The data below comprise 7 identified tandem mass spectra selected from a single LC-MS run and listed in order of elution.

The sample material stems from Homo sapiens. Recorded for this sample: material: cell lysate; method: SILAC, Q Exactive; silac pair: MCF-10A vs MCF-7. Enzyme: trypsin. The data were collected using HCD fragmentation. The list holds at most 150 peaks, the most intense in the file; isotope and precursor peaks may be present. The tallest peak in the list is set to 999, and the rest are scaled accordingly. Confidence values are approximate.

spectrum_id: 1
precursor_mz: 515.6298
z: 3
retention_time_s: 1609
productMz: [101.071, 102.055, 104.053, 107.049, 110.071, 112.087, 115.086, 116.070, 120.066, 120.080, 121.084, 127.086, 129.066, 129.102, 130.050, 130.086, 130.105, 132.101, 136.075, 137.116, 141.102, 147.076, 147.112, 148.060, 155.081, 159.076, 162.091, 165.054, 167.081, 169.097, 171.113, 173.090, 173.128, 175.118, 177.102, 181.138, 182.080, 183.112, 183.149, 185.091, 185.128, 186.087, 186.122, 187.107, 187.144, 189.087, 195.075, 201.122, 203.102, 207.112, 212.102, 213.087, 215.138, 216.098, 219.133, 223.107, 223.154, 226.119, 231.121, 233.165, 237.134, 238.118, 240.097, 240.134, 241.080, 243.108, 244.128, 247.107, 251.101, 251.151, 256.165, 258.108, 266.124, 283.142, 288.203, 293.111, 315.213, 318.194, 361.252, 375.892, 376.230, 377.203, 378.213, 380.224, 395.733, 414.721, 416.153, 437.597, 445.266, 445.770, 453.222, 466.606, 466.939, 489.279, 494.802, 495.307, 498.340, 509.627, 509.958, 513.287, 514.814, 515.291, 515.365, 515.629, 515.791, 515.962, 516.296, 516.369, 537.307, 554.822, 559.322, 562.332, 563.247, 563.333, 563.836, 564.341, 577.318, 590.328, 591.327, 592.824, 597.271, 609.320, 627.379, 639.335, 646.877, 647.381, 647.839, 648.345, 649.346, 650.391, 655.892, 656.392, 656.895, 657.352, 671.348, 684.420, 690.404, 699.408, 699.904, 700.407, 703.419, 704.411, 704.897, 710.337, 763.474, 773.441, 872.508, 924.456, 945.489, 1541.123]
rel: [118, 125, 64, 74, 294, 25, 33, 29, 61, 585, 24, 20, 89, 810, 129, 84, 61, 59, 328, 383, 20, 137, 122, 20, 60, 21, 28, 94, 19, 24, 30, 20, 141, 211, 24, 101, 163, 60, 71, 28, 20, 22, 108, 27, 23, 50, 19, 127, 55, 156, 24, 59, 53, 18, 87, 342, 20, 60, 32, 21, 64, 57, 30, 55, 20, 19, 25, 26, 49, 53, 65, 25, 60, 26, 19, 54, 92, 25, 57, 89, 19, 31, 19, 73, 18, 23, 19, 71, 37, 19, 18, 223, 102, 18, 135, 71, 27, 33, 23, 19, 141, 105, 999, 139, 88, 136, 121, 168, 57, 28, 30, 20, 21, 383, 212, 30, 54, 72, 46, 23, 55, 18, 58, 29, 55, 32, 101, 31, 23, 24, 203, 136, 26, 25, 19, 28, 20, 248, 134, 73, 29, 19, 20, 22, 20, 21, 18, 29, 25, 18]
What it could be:
1) FSGKHVVFIAQRR (0.99)
PTMs: none; Calculated mass: 1543.8736 Da; Mass error: -3.9 ppm; Source protein: Small ribosomal subunit protein eS7 (RPS7, P62081); Residues: 87-99; Measured neutral mass: 1543.868 Da
Fragment assignments: immonium Q 101.071, immonium H 110.071, immonium R-NH3 112.087, immonium F 120.080, immonium F M+1 121.084, y1 175.118, a2 207.112, b7++ 378.213, y6++ 395.733, y11+++ 437.597, y7++ 445.266, y7++ M+1 445.770, y12+++ 466.606, y12+++ M+1 466.939, y8++ 494.802, y8++ M+1 495.307, parent-H2O+++ 509.627, parent-H2O+++ M+1 509.958, y4-NH3 513.287, parent+++ 515.629, parent+++ M+1 515.962, parent+++ M+2 516.296, y9-NH3++ 554.822, y9++ 563.333, y9++ M+1 563.836, y9++ M+2 564.341, y10++ 627.379, y11++ 655.892, y11++ M+1 656.392, y11++ M+2 656.895, y12-H2O++ 690.404, y12++ 699.408, y12++ M+1 699.904, y12++ M+2 700.407, y6-NH3 773.441, y7-NH3 872.508

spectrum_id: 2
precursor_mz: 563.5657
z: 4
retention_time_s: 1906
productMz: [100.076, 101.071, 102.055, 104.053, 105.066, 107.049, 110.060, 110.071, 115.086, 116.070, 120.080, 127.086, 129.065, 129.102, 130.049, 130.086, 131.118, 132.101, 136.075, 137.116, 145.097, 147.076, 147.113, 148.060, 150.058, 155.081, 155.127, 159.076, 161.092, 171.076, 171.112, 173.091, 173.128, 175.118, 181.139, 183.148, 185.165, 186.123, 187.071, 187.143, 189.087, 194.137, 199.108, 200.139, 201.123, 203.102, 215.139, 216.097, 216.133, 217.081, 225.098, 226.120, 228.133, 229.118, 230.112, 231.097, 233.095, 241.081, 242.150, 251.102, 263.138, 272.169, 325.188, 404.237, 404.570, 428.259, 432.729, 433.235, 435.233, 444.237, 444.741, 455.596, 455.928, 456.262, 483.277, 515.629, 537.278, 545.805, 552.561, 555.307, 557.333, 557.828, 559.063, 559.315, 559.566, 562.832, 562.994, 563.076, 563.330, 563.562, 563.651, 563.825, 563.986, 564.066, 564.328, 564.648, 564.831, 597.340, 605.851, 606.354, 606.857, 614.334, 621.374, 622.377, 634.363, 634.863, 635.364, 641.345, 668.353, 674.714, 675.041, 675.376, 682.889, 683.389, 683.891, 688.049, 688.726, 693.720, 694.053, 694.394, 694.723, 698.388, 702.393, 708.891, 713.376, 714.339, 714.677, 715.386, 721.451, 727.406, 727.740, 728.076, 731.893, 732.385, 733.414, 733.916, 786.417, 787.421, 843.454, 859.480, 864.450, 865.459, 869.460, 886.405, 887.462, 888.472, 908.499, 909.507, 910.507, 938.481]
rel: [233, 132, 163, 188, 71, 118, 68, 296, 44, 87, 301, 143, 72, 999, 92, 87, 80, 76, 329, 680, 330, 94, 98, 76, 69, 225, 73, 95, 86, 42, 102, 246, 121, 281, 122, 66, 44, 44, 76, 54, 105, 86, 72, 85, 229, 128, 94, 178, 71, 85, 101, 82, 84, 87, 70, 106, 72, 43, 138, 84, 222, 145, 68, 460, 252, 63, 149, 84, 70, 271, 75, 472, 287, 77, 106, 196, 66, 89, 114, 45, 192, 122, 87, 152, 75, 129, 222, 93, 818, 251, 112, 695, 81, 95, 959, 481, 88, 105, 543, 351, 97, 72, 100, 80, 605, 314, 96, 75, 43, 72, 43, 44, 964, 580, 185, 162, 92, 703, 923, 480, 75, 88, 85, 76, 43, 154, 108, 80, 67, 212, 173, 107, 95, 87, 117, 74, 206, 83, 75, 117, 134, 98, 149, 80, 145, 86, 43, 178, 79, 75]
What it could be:
1) ATGGNRTKTPGPGAQSALRALAR (0.90)
PTMs: none; Calculated mass: 2250.2305 Da; Mass error: +1.4 ppm; Source protein: Small ribosomal subunit protein uS11 (RPS14, P62263); Residues: 99-121; Measured neutral mass: 2250.234 Da
Fragment assignments: immonium Q 101.071, a2 145.097, b2-H2O 155.081, b2 173.091, y1 175.118, TGG internal 216.097, PGA internal 226.120, b3 230.112, y12+++ 404.237, y12+++ M+1 404.570, SALR internal 428.259, b9-H2O++ 435.233, b9++ 444.237, b9++ M+1 444.741, y14+++ 455.596, y14+++ M+1 455.928, y14+++ M+2 456.262, y22++++ 545.805, parent-H2O++++ 559.063, parent-H2O++++ M+1 559.315, parent-H2O++++ M+2 559.566, parent++++ 563.562, y12-NH3++ 597.340, y12++ 605.851, y12++ M+1 606.354, y12++ M+2 606.857, y13++ 634.363, y13++ M+1 634.863, y13++ M+2 635.364, y20+++ 674.714, y14++ 682.889, y14++ M+1 683.389, y14++ M+2 683.891, y21+++ 693.720, y21+++ M+1 694.053, y21+++ M+2 694.394, y21+++ M+3 694.723, y22+++ 727.406, y22+++ M+1 727.740, y22+++ M+2 728.076, y15++ 733.414, y15++ M+1 733.916, b8 786.417, b8 M+1 787.421, b9-H2O 869.460, b9 887.462, b9 M+1 888.472, b20-NH3++ 938.481

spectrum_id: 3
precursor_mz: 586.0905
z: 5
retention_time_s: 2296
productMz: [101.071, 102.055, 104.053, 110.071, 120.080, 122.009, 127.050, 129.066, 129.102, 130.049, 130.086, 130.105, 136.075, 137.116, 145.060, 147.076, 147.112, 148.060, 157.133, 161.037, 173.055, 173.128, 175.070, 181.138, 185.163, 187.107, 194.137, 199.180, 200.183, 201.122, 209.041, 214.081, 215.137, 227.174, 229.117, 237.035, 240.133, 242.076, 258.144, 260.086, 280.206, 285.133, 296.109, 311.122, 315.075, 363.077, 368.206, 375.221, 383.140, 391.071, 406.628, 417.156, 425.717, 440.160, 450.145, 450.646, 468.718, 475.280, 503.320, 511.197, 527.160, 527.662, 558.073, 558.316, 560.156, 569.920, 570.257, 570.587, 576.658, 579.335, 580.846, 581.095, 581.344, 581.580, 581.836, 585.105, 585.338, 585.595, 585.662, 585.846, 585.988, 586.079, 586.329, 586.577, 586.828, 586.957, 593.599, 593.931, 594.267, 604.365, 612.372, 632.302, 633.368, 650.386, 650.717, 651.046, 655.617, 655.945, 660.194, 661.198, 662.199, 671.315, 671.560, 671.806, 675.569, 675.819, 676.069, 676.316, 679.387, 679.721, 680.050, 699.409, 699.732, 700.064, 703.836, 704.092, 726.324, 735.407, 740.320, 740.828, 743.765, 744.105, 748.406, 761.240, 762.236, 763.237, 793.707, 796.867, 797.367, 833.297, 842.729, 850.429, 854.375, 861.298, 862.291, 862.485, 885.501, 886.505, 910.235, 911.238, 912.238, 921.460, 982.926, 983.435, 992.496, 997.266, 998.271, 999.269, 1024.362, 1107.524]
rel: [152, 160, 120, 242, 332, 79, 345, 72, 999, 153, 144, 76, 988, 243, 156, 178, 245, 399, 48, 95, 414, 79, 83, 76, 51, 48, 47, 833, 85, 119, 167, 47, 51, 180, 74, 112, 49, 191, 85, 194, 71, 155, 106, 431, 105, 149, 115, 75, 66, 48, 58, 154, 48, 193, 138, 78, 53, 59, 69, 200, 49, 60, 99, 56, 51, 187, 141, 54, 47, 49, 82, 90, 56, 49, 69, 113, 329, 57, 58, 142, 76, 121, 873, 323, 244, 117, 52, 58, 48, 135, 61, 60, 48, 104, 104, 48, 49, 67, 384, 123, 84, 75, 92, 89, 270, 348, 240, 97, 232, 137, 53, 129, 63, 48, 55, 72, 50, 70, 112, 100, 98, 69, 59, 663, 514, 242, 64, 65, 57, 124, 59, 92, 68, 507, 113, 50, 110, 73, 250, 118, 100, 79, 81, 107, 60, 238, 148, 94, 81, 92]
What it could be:
1) IISSFKNKEDQYDHLDAADMTKVEK selected as M+1 (0.90)
PTMs: none; Calculated mass: 2924.4226 Da; Source protein: Heat shock 70 kDa protein 4 (HSPA4, P34932); Residues: 712-736; Measured neutral mass: 2925.416 Da (M+1 peak)
Fragment assignments: immonium Q 101.071, immonium E 102.055, immonium M 104.053, immonium H 110.071, immonium F 120.080, y1-H2O 129.102, y1-NH3 130.086, y1-H2O M+1 130.105, immonium Y 136.075, y1 147.112, a2 199.180, a2 M+1 200.183, b2 227.174, y2-H2O 258.144, y6++ 368.206, y3 375.221, y7++ 425.717, y4 503.320, y5 604.365, y6 735.407, y7 850.429, y8 921.460, y9 992.496, y10 1107.524

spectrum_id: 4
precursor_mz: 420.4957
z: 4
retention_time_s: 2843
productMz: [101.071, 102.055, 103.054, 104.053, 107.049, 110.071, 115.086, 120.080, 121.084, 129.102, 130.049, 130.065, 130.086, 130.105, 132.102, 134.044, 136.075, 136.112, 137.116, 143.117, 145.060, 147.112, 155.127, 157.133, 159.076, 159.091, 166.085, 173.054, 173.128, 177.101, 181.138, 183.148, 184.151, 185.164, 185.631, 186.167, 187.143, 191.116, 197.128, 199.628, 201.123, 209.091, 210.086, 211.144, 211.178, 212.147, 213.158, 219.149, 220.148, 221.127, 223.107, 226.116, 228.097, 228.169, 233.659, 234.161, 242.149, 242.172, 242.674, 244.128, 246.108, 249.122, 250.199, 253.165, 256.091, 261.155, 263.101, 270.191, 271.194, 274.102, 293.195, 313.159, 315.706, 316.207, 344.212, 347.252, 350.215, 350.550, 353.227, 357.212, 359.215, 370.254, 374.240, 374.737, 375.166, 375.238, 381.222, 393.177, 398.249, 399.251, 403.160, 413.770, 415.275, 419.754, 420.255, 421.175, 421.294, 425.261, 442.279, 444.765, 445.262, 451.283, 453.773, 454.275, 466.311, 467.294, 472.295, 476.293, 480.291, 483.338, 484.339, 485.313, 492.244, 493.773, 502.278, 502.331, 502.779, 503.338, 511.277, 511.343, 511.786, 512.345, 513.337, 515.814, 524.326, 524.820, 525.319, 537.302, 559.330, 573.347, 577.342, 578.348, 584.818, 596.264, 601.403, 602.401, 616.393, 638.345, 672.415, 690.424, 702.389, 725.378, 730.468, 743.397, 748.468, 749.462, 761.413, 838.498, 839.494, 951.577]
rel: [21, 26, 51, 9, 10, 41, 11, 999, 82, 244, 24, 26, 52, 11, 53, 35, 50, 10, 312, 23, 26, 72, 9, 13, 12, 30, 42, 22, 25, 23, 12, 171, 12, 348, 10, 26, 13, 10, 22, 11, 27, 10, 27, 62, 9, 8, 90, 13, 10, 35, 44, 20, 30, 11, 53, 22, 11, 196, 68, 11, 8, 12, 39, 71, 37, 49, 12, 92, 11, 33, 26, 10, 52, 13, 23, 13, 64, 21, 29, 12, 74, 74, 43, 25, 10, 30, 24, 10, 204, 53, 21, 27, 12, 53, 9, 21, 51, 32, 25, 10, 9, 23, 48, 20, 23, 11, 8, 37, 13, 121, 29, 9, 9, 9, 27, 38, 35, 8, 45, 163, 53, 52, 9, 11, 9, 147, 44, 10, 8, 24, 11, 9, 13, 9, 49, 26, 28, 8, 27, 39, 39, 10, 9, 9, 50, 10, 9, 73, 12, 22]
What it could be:
1) LRQIFN[+0.9840]GTFVKLNK (0.99)
PTMs: deamidation on N6; Calculated mass: 1677.9566 Da; Mass error: -1.7 ppm; Source protein: Large ribosomal subunit protein uL30 (RPL7, P18124); Residues: 114-127; Measured neutral mass: 1677.954 Da
Fragment assignments: immonium Q 101.071, immonium F 120.080, immonium F M+1 121.084, y1-H2O 129.102, y1-NH3 130.086, y1 147.112, b3-NH3++ 191.116, b3++ 199.628, y2-NH3 244.128, b2-NH3 253.165, N[+0.9840]GT-H2O internal 256.091, y2 261.155, b2 270.191, b2 M+1 271.194, N[+0.9840]GT internal 274.102, y3-NH3 357.212, a3 370.254, y3 374.240, FVK internal 375.238, b3-NH3 381.222, b3 398.249, b3 M+1 399.251, y7++ 425.261, y8-H2O++ 444.765, y8-H2O++ M+1 445.262, y8++ 453.773, y8++ M+1 454.275, y9-H2O++ 502.278, y4 502.331, y9-H2O++ M+1 502.779, y4 M+1 503.338, y10++ 584.818, y5 601.403, y5 M+1 602.401, y6 748.468

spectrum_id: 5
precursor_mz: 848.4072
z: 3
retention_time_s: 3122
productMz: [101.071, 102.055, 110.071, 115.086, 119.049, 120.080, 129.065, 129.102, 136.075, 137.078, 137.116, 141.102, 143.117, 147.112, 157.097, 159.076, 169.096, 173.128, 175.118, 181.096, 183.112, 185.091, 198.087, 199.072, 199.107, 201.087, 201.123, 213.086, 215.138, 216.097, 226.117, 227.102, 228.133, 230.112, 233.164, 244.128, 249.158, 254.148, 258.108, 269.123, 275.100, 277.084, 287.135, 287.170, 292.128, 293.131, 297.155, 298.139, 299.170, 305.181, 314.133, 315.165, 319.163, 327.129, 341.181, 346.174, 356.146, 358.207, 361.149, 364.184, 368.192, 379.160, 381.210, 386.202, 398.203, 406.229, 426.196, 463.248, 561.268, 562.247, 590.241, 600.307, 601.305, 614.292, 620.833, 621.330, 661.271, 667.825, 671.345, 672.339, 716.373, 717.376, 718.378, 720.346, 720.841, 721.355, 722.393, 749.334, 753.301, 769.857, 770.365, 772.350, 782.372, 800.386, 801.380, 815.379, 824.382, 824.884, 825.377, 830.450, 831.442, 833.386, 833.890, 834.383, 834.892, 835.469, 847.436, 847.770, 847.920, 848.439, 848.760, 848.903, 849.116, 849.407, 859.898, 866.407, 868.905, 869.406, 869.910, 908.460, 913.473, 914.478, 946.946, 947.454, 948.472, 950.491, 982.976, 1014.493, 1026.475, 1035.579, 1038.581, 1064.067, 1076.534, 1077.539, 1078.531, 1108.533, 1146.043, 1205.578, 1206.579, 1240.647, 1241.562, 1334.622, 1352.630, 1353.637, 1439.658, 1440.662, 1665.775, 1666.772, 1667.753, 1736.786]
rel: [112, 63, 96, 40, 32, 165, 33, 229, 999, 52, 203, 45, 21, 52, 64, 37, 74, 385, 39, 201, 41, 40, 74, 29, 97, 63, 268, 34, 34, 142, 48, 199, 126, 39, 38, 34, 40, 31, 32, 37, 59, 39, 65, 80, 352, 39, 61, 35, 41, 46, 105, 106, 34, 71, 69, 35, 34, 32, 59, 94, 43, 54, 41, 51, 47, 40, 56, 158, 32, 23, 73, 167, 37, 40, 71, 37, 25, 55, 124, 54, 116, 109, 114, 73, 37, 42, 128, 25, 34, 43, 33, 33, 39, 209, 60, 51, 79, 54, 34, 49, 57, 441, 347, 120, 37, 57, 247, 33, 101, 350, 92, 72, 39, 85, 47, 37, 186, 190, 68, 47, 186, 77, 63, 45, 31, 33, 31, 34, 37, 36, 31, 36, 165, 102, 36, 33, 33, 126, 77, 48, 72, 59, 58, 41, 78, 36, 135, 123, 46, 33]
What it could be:
1) SLYQSAGVAPESFEYIEAHGTGTK selected as M+1 (0.90)
PTMs: none; Calculated mass: 2541.2023 Da; Source protein: Fatty acid synthase (FASN, P49327); Residues: 275-298; Measured neutral mass: 2542.200 Da (M+1 peak)
Fragment assignments: immonium Q 101.071, immonium E 102.055, immonium H 110.071, immonium F 120.080, AG internal 129.065, y1-H2O 129.102, immonium Y 136.075, immonium Y M+1 137.078, AP-CO internal 141.102, y1 147.112, GV internal 157.097, SA internal 159.076, AP internal 169.096, a2 173.128, b2-H2O 183.112, QS-H2O internal 198.087, PE-CO internal 199.107, EA internal 201.087, b2 201.123, QS internal 216.097, PE internal 227.102, AGV internal 228.133, QSA-H2O internal 269.123, QSA internal 287.135, y3-H2O 287.170, YQ internal 292.128, YQ internal M+1 293.131, APE internal 298.139, AGVA internal 299.170, y3 305.181, PES internal 314.133, SAGV internal 315.165, b3-H2O 346.174, YQS-H2O internal 361.149, b3 364.184, YQS internal 379.160, y4 406.229, y5 463.248, b5-H2O 561.268, b5-NH3 562.247, PESFE internal 590.241, y6 600.307, y6 M+1 601.305, y12-H2O++ 667.825, y7 671.345, y13++ 720.346, PESFEY internal 753.301, y8-H2O 782.372, y8 800.386, y15-H2O++ 824.382, y15-H2O++ M+1 824.884, y15++ 833.386, y15++ M+1 833.890, y16-H2O++ 859.898, y16++ 868.905, y16++ M+1 869.406, y16++ M+2 869.910, y9 913.473, y9 M+1 914.478, y18++ 946.946, y18++ M+1 947.454, y10 1076.534, y10 M+1 1077.539, y11 1205.578, y11 M+1 1206.579, y12-H2O 1334.622, y12 1352.630, y12 M+1 1353.637, y13 1439.658, y13 M+1 1440.662, y15 1665.775, y15 M+1 1666.772, y16 1736.786

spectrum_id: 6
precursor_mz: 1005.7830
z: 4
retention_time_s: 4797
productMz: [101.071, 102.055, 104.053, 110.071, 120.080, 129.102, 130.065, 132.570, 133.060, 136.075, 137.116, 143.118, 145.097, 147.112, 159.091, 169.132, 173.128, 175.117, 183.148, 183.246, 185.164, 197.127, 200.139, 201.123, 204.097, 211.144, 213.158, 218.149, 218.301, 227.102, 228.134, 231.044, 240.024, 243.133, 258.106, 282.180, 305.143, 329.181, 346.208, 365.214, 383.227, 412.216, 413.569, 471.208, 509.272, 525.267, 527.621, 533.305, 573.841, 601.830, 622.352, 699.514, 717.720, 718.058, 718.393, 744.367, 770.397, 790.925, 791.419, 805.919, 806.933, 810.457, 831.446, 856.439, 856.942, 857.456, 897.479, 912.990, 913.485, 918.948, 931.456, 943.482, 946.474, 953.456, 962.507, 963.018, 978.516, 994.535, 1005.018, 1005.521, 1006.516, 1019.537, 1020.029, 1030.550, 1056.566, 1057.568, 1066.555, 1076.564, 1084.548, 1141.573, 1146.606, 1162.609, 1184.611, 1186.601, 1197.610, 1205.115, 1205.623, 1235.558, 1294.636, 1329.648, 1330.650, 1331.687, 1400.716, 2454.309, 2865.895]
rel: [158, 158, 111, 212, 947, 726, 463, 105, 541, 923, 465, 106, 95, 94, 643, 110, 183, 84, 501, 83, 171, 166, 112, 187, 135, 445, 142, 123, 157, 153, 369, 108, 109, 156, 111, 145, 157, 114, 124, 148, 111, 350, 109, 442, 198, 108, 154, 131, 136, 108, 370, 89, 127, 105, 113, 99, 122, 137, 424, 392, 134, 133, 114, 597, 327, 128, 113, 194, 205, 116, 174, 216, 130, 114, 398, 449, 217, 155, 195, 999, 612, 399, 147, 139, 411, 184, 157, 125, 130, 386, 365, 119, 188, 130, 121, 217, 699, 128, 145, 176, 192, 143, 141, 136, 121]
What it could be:
1) RIPADTFAALKNPNAMLVNLEEPLASTYQDILYQAK selected as M+1 (0.90)
PTMs: none; Calculated mass: 4018.0874 Da; Source protein: Ras GTPase-activating-like protein IQGAP1 (IQGAP1, P46940); Residues: 231-266; Measured neutral mass: 4019.103 Da (M+1 peak)
Fragment assignments: immonium Q 101.071, immonium E 102.055, immonium M 104.053, immonium F 120.080, y1-H2O 129.102, immonium Y 136.075, y1 147.112, b3-H2O++ 175.117, y2-H2O 200.139, y2-NH3 201.123, y2 218.149, IPA internal 282.180, y3-NH3 329.181, y3 346.208, y4 509.272, b15+++ 527.621, y5 622.352, b20+++ 717.720, b20+++ M+1 718.058, b20+++ M+2 718.393, b15++ 790.925, b15++ M+1 791.419, y14++ 805.919, b16++ 856.439, b16++ M+1 856.942, b25+++ 897.479, b17++ 912.990, b17++ M+1 913.485, b9 943.482, b18++ 962.507, y8 978.516, parent++++ 1005.521, b19++ 1019.537, b10 1056.566, b10 M+1 1057.568, y9 1141.573, b22++ 1205.115, b22++ M+1 1205.623, y11 1329.648, y11 M+1 1330.650, y12 1400.716

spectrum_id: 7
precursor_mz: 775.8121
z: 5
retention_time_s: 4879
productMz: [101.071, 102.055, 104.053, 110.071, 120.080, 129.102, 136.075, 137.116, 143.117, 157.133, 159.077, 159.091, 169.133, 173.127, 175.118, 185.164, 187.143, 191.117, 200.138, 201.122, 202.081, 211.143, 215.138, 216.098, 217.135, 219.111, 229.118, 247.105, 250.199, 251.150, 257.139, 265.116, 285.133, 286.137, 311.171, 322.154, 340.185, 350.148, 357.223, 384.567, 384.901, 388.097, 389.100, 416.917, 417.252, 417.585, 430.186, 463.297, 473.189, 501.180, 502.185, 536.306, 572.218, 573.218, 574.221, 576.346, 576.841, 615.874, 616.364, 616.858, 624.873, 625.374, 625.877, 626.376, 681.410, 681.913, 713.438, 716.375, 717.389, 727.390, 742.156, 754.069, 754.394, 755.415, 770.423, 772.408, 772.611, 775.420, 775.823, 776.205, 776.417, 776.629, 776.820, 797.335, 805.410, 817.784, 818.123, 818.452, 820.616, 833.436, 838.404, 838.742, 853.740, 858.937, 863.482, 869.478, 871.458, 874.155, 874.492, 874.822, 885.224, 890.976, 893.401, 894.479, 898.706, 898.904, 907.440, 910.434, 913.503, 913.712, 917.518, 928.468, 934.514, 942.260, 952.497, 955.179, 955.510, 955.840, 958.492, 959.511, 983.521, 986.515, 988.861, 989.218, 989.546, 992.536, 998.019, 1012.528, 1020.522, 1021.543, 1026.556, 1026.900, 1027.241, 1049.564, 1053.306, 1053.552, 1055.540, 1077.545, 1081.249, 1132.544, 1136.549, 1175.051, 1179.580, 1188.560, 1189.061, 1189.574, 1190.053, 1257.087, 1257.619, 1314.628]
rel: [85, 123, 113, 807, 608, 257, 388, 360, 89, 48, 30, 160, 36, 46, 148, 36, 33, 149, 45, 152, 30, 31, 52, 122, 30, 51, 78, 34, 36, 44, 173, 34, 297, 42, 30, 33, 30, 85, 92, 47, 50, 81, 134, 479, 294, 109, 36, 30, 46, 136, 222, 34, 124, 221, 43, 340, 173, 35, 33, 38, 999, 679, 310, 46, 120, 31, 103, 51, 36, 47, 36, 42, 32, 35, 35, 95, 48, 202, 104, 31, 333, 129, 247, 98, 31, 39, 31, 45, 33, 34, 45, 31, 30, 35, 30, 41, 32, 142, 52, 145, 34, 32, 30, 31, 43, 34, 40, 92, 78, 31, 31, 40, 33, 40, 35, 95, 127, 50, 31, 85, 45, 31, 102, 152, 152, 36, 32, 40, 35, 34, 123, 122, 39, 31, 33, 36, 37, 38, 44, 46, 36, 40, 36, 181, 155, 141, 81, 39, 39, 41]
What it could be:
1) HFYWYLTNEGIQYLRDYLHLPPEIVPATLRR selected as M+1 (0.90)
PTMs: none; Calculated mass: 3873.0155 Da; Source protein: Small ribosomal subunit protein eS10 (RPS10, P46783); Residues: 66-96; Measured neutral mass: 3874.024 Da (M+1 peak)
Fragment assignments: immonium Q 101.071, immonium E 102.055, immonium H 110.071, immonium F 120.080, immonium Y 136.075, immonium W 159.091, y1 175.118, LT-CO internal 187.143, LP internal 211.143, LT internal 215.138, TN internal 216.098, LH internal 251.150, a2 257.139, b2 285.133, b2 M+1 286.137, YW-CO internal 322.154, PEI internal 340.185, YW internal 350.148, y6++ 357.223, y10+++ 384.567, y10+++ M+1 384.901, y11+++ 416.917, y11+++ M+1 417.252, y11+++ M+2 417.585, b3-H2O 430.186, y8++ 463.297, PPEIV internal 536.306, y10++ 576.346, y11-H2O++ 615.874, y11-NH3++ 616.364, y11++ 624.873, y11++ M+1 625.374, y11++ M+2 625.877, y11++ M+3 626.376, y12++ 681.410, y12++ M+1 681.913, y6 713.438, b5 797.335, b19+++ 838.404, b19+++ M+1 838.742, y22+++ 874.155, y22+++ M+1 874.492, y22+++ M+2 874.822, y24+++ 955.179, y24+++ M+1 955.510, y24+++ M+2 955.840, y25+++ 988.861, y26+++ 1026.556, y26+++ M+1 1026.900, y26+++ M+2 1027.241, b18-H2O++ 1179.580, b18++ 1188.560, b18++ M+1 1189.061, b19++ 1257.087